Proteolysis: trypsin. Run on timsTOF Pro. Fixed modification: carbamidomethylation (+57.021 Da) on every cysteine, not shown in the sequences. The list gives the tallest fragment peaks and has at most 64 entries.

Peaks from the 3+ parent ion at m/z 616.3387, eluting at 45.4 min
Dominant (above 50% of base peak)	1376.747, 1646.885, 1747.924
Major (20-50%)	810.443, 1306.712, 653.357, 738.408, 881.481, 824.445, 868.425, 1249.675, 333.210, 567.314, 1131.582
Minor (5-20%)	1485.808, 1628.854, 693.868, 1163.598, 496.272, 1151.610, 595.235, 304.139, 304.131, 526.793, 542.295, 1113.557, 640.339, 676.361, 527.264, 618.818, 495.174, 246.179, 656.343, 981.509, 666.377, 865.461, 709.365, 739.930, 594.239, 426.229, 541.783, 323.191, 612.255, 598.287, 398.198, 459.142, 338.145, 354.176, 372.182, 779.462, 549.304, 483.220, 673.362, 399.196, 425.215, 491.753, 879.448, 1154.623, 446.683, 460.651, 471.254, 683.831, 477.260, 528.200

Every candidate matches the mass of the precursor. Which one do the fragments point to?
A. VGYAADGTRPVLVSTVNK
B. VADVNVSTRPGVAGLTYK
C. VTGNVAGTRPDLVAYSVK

Choice C (VTGNVAGTRPDLVAYSVK).

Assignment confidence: confident, 99%
Explained peaks:
246.179,y2
333.210,y3
496.272,y4
567.314,y5
666.377,y6
779.462,y7
653.357,y12^2+
1376.747,y13
738.408,y14^2+
1646.885,y16
1747.924,y17
372.182,b4
471.254,b5
542.295,b6
477.260,b10^2+
676.361,b14^2+
549.304,y5-18
1628.854,y16-18
865.461,y17-18^2+
354.176,b4-18
1163.598,b12-18